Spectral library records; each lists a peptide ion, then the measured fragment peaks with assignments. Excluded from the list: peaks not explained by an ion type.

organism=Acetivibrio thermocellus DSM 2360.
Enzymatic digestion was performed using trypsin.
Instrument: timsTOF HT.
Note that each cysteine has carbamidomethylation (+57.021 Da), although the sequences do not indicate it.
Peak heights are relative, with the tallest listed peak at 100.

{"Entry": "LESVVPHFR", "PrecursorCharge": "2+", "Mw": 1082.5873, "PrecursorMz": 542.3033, "peaks": [[243.134, 20, "b2"], [330.164, 10, "b3"], [383.227, 8, "int SVVP"], [411.223, 18, "b4-H2O"], [459.242, 9, "y3"], [476.755, 8, "y8-H2O 2+"], [539.273, 23, "y4-NH3"], [556.296, 100, "y4"], [625.350, 13, "b6"], [655.362, 42, "y5"], [754.432, 25, "y6"], [824.436, 15, "y7-NH3"], [841.465, 62, "y7"]]}
Probability: 0.99

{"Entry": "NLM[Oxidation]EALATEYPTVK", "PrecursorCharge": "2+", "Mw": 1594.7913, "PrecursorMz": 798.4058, "peaks": [[228.136, 9, "b2"], [277.087, 26, "int M[Oxidation]E"], [311.170, 11, "b3-CH4SO"], [347.230, 13, "y3"], [348.123, 31, "int M[Oxidation]EA"], [375.170, 62, "b3"], [444.281, 100, "y4"], [461.203, 30, "int LM[Oxidation]EA"], [486.197, 9, "b4-H2O"], [504.211, 29, "b4"], [558.223, 15, "b5-NH3"], [575.247, 49, "b5"], [607.339, 37, "y5"], [652.835, 10, "y12-CH4SO 2+"], [671.302, 10, "b6-NH3"], [675.834, 15, "y12-H2O 2+"], [684.838, 22, "y12 2+"], [688.332, 22, "b6"], [736.386, 9, "y6"], [759.362, 10, "b7"], [837.438, 47, "y7"], [908.470, 65, "y8"], [971.436, 7, "b9-H2O"], [1021.554, 38, "y9"], [1074.585, 6, "y10-H2O"], [1092.586, 22, "y10"], [1221.630, 23, "y11"]]}
Probability: 0.99

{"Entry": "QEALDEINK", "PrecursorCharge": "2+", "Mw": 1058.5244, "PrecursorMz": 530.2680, "peaks": [[185.127, 8, "int AL"], [241.082, 6, "b2-NH3"], [244.128, 10, "y2-NH3"], [261.156, 28, "y2"], [311.132, 12, "b3-H2O"], [312.115, 19, "b3-NH3"], [329.148, 9, "b3"], [374.240, 24, "y3"], [392.709, 7, "y7-H2O 2+"], [425.208, 6, "b4-NH3"], [486.254, 6, "y4-NH3"], [503.276, 16, "y4"], [521.264, 100, "parent-H2O 2+"], [539.245, 16, "b5-H2O"], [540.236, 14, "b5-NH3"], [557.249, 9, "b5"], [618.308, 73, "y5"], [668.283, 24, "b6-H2O"], [731.391, 31, "y6"], [802.427, 31, "y7"], [931.468, 19, "y8"]]}
Probability: 0.99

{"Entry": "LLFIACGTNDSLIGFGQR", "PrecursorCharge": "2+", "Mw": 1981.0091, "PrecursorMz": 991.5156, "peaks": [[227.174, 12, "b2"], [332.198, 7, "int FIA"], [360.199, 25, "y3"], [374.243, 50, "b3"], [445.282, 23, "int LFIA"], [459.331, 22, "a4"], [487.328, 20, "b4"], [507.266, 15, "y4"], [530.372, 9, "a5"], [558.362, 29, "b5"], [564.289, 100, "y5"], [677.373, 31, "y6"], [690.400, 7, "a6"], [718.394, 16, "b6"], [748.350, 9, "y14 2+"], [790.456, 16, "y7"], [877.490, 14, "y8"], [878.426, 11, "y16 2+"], [982.499, 13, "parent-H2O 2+"], [983.007, 21, "parent-H2O 2+ M+1"], [1106.556, 12, "y10"], [1207.598, 9, "y11"], [1264.625, 24, "y12"], [1424.660, 19, "y13"]]}
Probability: 0.99